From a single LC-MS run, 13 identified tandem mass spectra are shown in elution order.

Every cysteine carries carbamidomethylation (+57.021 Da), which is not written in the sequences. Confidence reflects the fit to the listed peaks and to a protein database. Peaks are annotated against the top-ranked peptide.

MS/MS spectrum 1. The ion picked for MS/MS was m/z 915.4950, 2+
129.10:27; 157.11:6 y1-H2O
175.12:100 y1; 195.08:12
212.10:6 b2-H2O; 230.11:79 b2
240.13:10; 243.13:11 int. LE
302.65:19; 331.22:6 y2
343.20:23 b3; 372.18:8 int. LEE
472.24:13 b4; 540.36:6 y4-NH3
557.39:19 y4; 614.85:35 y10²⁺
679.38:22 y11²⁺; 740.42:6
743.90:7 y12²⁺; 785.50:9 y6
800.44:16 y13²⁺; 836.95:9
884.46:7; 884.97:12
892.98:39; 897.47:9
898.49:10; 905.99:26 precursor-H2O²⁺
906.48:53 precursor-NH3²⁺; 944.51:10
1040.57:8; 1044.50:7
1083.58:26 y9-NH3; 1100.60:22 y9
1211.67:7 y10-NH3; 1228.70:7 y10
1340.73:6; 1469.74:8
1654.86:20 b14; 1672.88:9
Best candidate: TQLEEKGEEVELIRR at M+1
Est. probability: 99%

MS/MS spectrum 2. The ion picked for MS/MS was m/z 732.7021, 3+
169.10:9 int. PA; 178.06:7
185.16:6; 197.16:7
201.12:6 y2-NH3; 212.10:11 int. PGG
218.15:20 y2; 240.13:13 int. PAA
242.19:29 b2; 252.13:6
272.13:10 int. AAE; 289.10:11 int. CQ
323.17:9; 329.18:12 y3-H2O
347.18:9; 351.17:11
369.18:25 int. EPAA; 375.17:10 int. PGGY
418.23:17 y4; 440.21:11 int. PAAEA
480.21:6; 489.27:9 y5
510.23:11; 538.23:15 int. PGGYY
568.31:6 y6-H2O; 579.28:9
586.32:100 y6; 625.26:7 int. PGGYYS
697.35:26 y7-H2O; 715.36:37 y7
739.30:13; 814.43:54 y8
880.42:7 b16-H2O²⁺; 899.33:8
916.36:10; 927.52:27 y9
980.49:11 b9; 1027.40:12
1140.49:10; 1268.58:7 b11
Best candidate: LKPGGYYSNCQLVEPAAEAK at M+1
Est. probability: 90%

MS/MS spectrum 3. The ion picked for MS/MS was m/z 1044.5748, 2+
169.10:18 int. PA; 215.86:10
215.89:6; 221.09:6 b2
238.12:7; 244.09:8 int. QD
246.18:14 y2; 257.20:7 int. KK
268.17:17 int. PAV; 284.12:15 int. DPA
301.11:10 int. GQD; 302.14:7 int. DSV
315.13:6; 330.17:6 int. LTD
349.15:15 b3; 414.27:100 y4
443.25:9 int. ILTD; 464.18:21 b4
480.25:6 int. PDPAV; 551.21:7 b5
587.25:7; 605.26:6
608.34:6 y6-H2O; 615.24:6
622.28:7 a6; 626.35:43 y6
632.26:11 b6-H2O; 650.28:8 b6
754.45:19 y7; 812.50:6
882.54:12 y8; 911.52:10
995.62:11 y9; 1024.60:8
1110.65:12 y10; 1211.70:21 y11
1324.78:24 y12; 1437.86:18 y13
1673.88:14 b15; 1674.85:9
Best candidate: YGQDSVILTDIKKPDPAVK at M+1
Est. probability: 99%

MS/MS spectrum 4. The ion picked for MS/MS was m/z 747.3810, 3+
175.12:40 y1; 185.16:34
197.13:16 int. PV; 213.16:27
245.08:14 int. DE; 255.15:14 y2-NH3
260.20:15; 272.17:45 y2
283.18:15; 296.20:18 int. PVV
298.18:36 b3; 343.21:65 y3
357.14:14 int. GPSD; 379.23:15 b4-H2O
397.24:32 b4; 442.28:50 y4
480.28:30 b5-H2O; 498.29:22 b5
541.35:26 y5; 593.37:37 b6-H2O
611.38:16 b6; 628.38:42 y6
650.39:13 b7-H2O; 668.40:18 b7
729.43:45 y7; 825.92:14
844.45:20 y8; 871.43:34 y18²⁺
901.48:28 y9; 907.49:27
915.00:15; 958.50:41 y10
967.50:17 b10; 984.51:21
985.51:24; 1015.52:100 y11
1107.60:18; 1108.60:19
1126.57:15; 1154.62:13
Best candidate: TPVVTIGPSDEQGGGDTSVVAPR at M+1
Est. probability: 99%

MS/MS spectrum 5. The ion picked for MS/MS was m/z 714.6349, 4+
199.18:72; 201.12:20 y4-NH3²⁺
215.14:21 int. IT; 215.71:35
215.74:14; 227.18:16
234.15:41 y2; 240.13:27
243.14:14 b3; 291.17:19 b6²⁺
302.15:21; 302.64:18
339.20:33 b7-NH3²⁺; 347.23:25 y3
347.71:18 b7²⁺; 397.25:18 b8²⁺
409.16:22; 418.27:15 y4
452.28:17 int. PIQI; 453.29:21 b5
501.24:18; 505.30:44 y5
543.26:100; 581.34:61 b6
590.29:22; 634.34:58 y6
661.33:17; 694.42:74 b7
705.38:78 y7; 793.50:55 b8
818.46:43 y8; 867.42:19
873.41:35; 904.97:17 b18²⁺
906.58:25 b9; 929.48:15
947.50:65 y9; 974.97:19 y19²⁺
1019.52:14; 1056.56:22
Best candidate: GGKPIQIVITNGGDKENSVELAESALSK at M+1
Est. probability: 95%

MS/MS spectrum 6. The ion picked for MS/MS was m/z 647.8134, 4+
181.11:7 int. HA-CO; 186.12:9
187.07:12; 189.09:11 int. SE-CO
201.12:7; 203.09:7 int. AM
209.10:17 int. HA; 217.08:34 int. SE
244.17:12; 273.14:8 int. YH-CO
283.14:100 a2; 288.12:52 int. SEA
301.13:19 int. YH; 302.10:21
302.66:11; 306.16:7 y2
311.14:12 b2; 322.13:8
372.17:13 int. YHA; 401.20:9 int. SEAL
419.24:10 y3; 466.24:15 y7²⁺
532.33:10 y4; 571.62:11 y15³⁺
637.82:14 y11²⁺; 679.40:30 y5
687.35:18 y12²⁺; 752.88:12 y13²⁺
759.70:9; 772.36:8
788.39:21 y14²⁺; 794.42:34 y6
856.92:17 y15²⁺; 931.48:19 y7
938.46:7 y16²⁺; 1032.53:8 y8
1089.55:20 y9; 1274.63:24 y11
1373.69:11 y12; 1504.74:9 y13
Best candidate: FYSEALYHAMVGQGTHDFLLMR at M+2
Est. probability: 99%

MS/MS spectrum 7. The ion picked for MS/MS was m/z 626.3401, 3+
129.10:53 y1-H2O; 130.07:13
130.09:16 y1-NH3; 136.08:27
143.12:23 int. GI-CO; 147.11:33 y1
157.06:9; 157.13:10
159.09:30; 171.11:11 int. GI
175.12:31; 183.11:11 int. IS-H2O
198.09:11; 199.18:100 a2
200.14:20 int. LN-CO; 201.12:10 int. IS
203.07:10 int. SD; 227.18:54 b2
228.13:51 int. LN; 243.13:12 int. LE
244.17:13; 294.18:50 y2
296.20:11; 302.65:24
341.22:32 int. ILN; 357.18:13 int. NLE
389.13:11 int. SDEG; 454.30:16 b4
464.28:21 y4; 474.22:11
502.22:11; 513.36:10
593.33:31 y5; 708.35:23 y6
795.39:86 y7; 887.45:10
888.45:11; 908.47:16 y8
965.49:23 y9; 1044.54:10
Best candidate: IILNLENTGISDEGLFK at M+1
Est. probability: 95%

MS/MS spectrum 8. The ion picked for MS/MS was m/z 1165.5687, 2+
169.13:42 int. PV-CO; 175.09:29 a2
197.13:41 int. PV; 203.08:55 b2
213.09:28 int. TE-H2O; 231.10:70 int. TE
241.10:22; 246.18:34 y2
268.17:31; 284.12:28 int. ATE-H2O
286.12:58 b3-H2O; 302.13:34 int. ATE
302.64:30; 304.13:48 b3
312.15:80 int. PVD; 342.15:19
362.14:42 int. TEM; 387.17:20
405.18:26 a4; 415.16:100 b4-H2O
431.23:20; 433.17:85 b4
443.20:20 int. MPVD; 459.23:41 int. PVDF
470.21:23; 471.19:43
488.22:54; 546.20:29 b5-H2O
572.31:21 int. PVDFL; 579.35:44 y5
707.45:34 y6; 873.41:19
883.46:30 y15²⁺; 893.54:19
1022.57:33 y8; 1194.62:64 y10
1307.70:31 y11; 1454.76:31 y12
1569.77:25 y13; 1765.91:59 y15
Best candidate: MATEMPVDFLGDEWKGYIVK at M+1
Est. probability: 99%

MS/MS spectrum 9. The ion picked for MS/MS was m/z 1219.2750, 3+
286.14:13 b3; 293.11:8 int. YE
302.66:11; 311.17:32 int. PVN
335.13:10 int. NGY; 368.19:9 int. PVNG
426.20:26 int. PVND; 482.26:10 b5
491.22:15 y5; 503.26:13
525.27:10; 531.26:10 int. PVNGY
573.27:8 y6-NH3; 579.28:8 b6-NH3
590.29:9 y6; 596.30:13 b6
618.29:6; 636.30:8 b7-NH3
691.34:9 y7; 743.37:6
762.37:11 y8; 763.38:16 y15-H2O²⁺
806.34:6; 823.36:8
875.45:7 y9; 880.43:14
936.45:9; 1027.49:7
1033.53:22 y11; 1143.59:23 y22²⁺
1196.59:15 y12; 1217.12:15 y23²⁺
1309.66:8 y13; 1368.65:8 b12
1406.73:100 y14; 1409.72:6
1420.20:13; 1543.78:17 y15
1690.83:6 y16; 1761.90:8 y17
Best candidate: SPTPVNGYYEIFPVNDVAFHPLYGTLATVGSDGR at M+2
Est. probability: 98%

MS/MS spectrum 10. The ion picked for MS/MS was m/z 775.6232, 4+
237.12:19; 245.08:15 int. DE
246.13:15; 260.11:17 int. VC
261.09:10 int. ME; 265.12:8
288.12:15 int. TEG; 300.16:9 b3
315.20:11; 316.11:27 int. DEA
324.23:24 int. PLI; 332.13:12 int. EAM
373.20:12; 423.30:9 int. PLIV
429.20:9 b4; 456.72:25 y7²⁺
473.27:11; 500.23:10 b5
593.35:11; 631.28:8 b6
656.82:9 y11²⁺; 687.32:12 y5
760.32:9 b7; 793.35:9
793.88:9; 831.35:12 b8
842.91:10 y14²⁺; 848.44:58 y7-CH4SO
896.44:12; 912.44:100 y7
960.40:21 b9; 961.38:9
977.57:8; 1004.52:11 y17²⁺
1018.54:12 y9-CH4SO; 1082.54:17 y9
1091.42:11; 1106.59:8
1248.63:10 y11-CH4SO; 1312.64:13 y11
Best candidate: AIDEAMEAEMPLIVCITEGIPQHDM[+15.9949]IR at M+1
Est. probability: 99%

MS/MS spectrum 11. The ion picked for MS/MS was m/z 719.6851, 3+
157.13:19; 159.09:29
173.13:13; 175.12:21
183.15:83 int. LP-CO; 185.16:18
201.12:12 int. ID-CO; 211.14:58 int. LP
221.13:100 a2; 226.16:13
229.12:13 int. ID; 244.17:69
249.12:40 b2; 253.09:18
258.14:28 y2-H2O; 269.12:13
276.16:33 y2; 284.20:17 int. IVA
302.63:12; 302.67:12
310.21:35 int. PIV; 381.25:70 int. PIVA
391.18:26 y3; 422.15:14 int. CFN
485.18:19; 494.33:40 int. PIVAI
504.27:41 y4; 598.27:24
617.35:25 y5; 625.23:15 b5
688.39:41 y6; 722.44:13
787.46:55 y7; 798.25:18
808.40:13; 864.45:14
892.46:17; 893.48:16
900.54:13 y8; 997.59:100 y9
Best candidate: TFTDCFNCLPIVAIIDEK at M+1
Est. probability: 95%

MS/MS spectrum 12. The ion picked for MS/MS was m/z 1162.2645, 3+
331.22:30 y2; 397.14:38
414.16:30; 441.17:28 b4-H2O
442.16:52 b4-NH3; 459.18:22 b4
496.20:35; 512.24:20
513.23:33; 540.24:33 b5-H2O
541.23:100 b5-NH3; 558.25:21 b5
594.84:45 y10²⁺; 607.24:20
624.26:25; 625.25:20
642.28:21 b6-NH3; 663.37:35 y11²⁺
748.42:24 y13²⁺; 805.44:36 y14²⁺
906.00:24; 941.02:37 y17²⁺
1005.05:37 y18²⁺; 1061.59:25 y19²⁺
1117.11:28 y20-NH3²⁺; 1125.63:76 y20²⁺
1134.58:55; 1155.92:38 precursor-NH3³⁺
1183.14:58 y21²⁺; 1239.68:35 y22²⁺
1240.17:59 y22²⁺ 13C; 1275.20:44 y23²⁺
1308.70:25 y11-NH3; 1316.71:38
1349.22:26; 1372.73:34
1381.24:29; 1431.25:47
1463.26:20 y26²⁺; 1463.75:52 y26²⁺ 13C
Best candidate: QTDNVTQM[+15.9949]AIDQLQATVNGLHSTLLSLNERR at M+2
Est. probability: 90%

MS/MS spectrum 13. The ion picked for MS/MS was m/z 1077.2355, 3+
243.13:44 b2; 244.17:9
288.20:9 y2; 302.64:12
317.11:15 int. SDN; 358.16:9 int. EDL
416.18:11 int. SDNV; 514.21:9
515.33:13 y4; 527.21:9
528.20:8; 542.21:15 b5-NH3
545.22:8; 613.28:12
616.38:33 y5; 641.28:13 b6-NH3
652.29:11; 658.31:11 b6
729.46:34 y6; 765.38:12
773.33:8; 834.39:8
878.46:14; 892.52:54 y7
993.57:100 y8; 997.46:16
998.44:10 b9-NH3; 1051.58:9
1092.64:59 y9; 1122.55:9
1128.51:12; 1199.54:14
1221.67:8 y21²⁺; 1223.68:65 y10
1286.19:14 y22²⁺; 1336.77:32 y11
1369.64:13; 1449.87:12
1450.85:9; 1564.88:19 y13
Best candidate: LESDNVEDLISSSFKDLLMVTYLTNLIR at M+1
Est. probability: 99%

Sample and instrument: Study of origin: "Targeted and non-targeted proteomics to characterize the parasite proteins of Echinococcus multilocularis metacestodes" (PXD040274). Taxonomy: Echinococcus multilocularis. Peptides were produced with trypsin as the protease. Precursors were fragmented using HCD.